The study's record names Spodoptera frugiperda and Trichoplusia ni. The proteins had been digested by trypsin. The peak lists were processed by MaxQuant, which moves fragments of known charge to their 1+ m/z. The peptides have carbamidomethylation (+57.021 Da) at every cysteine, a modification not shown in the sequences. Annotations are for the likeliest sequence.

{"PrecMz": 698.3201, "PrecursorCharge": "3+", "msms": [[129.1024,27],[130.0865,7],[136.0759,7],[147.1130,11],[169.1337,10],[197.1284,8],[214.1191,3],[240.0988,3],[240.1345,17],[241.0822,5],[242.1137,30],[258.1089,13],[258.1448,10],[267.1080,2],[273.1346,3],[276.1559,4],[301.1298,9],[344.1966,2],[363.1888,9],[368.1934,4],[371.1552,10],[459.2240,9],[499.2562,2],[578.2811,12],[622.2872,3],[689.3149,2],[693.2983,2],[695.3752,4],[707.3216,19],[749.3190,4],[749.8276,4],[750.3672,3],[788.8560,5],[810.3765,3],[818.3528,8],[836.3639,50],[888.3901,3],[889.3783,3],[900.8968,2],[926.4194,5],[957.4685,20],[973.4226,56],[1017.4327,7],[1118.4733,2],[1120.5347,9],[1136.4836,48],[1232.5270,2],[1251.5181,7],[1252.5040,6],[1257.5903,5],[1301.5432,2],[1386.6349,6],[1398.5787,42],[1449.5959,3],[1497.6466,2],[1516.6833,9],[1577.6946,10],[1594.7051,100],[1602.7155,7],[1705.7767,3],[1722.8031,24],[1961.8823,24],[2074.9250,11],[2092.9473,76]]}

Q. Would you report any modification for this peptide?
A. Yes, modified as follows: acetylation on the N-terminus.

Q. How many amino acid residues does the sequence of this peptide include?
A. Residue count: 17.

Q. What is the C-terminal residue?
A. Lysine, K.

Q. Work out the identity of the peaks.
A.
147.1130	y1 +K
276.1559	y2 +E
363.1888	y3 +S
578.2811	y5 +SQ
707.3216	y6 +E
836.3639	y7 +E
973.4226	y8 +H
1136.4836	y9 +Y
1251.5181	y10 +D
1398.5787	y11 +F
1497.6466	y12 +V
749.3190	y12²⁺
1594.7051	y13 +P
1722.8031	y14 +K
926.4194	y15²⁺ +E
242.1137	b2 +[+42.0106]-AQ
371.1552	b3 +E
499.2562	b4 +K
695.3752	b6 +PV
957.4685	b8 +FD
1120.5347	b9 +Y
1257.5903	b10 +H
1386.6349	b11 +E
1602.7155	b13 +ES
129.1024	y1-H2O
130.0865	y1-NH3
258.1448	y2-H2O
689.3149	y6-H2O
818.3528	y7-H2O
1118.4733	y9-H2O
1577.6946	y13-NH3
788.8560	y13-H2O²⁺
1705.7767	y14-NH3
1961.8823	y16-H2O
749.8276	b12-NH3²⁺
900.8968	b15-NH3²⁺
214.1191	a2
2092.9473	precursor
169.1337	internal-PV-CO
197.1284	internal-PV
240.0988	internal-QE-H2O
258.1089	internal-QE
267.1080	internal-HE
273.1346	internal-YH-CO
301.1298	internal-YH
344.1966	internal-PVF
459.2240	internal-PVFD
622.2872	internal-PVFDY
136.0759	imm. Y

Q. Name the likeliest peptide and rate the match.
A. [+42.0106]-AQEKPVFDYHEESQSEK 0.99